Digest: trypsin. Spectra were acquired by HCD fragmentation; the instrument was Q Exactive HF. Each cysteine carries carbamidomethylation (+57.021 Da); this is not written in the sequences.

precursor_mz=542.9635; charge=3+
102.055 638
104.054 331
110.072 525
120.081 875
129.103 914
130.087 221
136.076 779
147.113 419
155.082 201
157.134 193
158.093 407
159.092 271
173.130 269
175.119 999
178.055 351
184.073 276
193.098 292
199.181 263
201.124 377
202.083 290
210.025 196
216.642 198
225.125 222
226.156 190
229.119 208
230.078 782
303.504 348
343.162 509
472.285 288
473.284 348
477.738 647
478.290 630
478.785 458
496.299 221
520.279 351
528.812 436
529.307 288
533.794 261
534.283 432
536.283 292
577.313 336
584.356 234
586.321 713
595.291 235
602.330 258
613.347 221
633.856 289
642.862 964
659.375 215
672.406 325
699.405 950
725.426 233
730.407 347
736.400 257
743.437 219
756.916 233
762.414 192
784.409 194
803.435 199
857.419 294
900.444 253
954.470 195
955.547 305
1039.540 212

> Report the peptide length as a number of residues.
Length: 14 residues.

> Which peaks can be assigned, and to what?
* 175.119 = y1 +R
* 659.375 = y5
* 730.407 = y6 +A
* 528.812 = y9^2 +TPK
* 586.321 = y10^2 +D
* 642.862 = y11^2 +I
* 699.405 = y12^2 +L
* 756.916 = y13^2 +D
* 230.078 = b2 +ND
* 343.162 = b3 +L
* 158.093 = y1-17
* 577.313 = y10-18^2
* 633.856 = y11-18^2
* 202.083 = a2
* 102.055 = Imm-E

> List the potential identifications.
NDLIDTPKAEELIR [confident, 99%]

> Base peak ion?
It is y1 at m/z 175.119: the last residue (R), charge 1+.

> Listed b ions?
b2 and b3.